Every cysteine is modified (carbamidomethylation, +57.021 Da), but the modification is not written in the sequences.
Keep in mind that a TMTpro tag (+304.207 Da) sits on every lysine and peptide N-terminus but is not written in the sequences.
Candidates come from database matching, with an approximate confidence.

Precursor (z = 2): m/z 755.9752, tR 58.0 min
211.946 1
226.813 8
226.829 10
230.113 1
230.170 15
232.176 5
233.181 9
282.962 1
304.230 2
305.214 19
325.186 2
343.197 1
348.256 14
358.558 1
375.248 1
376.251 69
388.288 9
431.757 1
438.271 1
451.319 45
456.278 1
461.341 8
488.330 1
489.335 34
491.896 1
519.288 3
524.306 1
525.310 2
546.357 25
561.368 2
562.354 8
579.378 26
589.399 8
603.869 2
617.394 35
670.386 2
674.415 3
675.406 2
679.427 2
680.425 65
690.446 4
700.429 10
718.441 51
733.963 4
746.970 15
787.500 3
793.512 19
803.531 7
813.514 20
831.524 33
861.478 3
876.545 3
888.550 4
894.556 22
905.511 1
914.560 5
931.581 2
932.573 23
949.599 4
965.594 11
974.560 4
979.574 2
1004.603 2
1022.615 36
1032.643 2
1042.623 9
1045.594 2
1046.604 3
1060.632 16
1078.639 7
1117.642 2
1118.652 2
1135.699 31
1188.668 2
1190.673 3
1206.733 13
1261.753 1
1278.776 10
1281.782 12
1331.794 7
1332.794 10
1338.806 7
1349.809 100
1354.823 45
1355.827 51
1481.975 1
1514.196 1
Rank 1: ALGATITQK
Probability: 0.99
PTMs: only the fixed ones | Molecular formula: C55[13C]14H121N13[15N]4O19 | Theoretical neutral mass: 1509.9376 Da | Mass error: -1.1 ppm | Intensity explained: 63% | Cleavages seen: 8 of 8 | Source protein: UDP-N-acetylglucosamine 1-carboxyvinyltransferase (murA, Q6MRK7) | Protein positions: 129-137 | Protein's organism: Bdellovibrio bacteriovorus | Measured neutral mass: 1509.936 Da | Residues the ladder does not order: none
Ion assignments: b1 (376.251), y3 (680.425), b5 (718.441), y1 (451.319), y7 (1022.615), b4 (617.394), b2 (489.335), b6 (831.524), y8 (1135.699), y2 (579.378), b3 (546.357), b7 (932.573), y5 (894.556), b6-H2O (813.514), intact tag (305.214), y4 (793.512), b8 (1060.632), prec-H2O++ (746.970), a1 (348.256), y6 (965.594), b5-H2O (700.429), b8-H2O (1042.623), y2-NH3 (562.354), a2 (461.341), a4 (589.399), a6 (803.531), b7-H2O (914.560), a5 (690.446), y5-H2O (876.545), a8 (1032.643), int(ITQ-H2O) (325.186), y2-H2O (561.368), y7-H2O (1004.603), int(ITQ) (343.197), int(TQ) (230.113)

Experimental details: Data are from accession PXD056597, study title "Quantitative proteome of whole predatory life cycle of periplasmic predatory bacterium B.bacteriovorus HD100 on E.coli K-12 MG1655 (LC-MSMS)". The sample was obtained from Bdellovibrio bacteriovorus HD100. Conditions of this sample: strain: HD100 and K-12 MG1655; material: cell pellet; genotype: wild type; medium: Ca/HEPES buffer. Cleavage enzyme: trypsin. Measurements were performed with Orbitrap Fusion Lumos as the instrument.